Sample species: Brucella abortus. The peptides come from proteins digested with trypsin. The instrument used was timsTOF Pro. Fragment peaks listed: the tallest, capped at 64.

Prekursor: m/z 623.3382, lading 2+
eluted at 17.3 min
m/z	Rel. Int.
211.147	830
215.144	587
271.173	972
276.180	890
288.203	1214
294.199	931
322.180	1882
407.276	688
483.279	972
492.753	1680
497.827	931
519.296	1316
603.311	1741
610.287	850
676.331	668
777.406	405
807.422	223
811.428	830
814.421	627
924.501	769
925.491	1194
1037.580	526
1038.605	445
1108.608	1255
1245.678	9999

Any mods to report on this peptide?
Negative.

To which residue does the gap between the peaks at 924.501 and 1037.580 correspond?
The peaks are 113.079 apart, matching leucine or isoleucine (L/I) with residue mass 113.084.

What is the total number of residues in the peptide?
Residues: 11.

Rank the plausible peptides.
HAILAHEADLR
Confidence: secure, 99%
Could also be: none in contention

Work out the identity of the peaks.
1245.678: prec | 603.311: y5 | 519.296: y9^2 | 1108.608: y10 | 288.203: y2 | 271.173: y2-NH3 | 924.501: y8 | 1037.580: y9